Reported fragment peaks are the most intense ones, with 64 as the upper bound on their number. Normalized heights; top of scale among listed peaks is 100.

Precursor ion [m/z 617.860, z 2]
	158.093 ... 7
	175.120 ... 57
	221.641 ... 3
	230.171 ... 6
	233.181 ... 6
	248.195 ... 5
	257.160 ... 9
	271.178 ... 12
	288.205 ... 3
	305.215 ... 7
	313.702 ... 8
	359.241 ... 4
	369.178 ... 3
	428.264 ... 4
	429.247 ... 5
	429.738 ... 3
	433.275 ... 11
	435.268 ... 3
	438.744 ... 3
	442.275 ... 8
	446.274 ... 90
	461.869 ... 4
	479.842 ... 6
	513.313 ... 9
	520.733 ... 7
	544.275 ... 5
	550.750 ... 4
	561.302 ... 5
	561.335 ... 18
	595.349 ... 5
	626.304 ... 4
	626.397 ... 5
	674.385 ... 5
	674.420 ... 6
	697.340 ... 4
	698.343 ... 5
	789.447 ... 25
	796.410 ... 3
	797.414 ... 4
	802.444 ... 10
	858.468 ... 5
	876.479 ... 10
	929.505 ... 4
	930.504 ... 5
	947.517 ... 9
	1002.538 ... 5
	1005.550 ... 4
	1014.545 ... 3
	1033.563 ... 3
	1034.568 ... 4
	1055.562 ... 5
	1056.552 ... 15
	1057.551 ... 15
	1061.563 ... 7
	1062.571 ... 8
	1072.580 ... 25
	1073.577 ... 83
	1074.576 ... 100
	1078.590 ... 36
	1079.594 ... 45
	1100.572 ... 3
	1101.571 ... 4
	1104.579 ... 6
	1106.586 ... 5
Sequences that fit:
  (+304.21)-QQLDSALR, probability 0.99
Modified residues: a TMTpro tag on the N-terminus; Chemical formula: C46[13C]7H92N14[15N]2O17; Monoisotopic mass: 1233.7002 Da; Share of listed intensity explained: 38%; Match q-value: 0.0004; Taxon: Mus musculus; Neutral mass: 1233.705 Da; Order taken from the database: none
Annotated peaks:
y1-NH3 158.093
y1 175.120
y2-NH3 271.178
y2 288.205
intact tag 305.215
y3 359.241
y4-H2O 428.264
y4-NH3 429.247
b1 433.275
y4 446.274
y5-NH3 544.275
y5 561.302
b2 561.335
y6 674.385
b3 674.420
b4 789.447
y7 802.444
b5-H2O 858.468
b5 876.479
b6-H2O 929.505
b6-H2O 13C 930.504
b6 947.517

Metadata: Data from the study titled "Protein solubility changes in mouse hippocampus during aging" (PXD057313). Organism(s): Mus musculus. The sample: run type: fraction series; material: hippocampus; fraction: 34. Digestion enzyme: trypsin. Spectra from Orbitrap Exploris 480, fragmentation method HCD.